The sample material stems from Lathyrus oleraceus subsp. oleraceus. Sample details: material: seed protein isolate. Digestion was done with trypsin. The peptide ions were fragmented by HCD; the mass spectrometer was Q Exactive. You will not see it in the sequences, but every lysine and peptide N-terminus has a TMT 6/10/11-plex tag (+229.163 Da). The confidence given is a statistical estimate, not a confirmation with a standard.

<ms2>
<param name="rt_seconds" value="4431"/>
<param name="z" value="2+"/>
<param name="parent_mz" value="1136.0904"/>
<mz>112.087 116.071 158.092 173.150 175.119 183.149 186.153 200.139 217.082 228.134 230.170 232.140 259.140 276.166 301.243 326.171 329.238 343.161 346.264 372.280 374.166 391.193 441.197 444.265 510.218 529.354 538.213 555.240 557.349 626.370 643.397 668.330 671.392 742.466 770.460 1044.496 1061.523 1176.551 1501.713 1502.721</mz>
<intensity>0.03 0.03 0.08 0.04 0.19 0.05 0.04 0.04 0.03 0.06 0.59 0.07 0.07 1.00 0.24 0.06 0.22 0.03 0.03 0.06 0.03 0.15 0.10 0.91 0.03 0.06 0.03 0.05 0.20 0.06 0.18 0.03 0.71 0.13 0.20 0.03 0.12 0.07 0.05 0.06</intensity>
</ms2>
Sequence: VDLNVPLDDNLNITDDTR 99%
Mods: only the fixed ones
Chemical formula: C93[13C]4H160N25[15N]O36
Backbone bonds with an ion: 10 of 17
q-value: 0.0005
Neutral mass: 2270.166 Da
Residues the ladder does not order: P6-D8, N10-D15
Labelled peaks: 112.087 [immonium R-NH3]; 158.092 [y1-NH3]; 175.119 [y1]; 200.139 [internal-LN-CO]; 217.082 [internal-TD]; 228.134 [internal-LN]; 230.170 [whole tag]; 259.140 [y2-NH3]; 276.166 [y2]; 301.243 [a1]; 326.171 [internal-PLD]; 329.238 [b1]; 343.161 [internal-DLN]; 374.166 [y3-NH3]; 391.193 [y3]; 441.197 [internal-PLDD]; 444.265 [b2]; 529.354 [a3]; 555.240 [internal-PLDDN]; 557.349 [b3]; 643.397 [a4]; 671.392 [b4]; 742.466 [a5]; 770.460 [b5]; 1044.496 [y9-NH3]; 1061.523 [y9]; 1176.551 [y10]; 1501.713 [y13]; 1502.721 [y13 M+1]